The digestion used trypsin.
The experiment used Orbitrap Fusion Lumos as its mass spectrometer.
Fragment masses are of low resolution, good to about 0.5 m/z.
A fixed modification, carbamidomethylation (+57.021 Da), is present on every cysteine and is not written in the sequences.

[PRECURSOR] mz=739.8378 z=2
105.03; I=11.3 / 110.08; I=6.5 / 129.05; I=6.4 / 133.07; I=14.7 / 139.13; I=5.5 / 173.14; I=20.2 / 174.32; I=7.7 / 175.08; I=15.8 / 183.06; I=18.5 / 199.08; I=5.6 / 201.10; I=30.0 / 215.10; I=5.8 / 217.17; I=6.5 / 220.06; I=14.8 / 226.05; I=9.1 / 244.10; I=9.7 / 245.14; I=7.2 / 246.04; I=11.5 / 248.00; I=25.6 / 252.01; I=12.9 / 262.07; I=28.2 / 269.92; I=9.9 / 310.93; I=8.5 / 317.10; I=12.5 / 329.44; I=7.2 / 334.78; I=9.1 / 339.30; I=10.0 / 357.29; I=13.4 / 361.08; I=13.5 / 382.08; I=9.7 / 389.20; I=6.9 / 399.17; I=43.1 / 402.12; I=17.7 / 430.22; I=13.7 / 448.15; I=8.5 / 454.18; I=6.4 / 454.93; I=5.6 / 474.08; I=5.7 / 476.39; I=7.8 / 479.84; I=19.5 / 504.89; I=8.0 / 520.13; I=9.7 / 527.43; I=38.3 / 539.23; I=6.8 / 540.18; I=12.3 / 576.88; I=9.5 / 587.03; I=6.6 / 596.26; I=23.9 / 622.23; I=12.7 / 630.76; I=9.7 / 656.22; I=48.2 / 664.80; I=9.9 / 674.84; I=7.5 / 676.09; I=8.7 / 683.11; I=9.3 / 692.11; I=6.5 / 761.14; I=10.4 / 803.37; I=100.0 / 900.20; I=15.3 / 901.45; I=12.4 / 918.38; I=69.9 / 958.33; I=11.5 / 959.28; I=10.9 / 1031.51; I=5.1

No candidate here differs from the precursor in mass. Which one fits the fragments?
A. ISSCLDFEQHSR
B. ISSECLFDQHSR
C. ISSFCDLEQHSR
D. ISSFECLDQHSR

Option A, ISSCLDFEQHSR. Matched b and y ions per candidate: 14 for A, 8 for B, 8 for C and 7 for D.

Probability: 0.99
Annotated peaks: 110.08 = imm(H), 173.14 = a2, 175.08 = y1, 183.06 = b2-18, 201.10 = b2, 244.10 = y2-18, 262.07 = y2, 399.17 = y3, 402.12 = y6^2, 430.22 = b4-18, 448.15 = b4, 527.43 = y4, 596.26 = y9^2, 656.22 = y5, 803.37 = y6, 918.38 = y7, 1031.51 = y8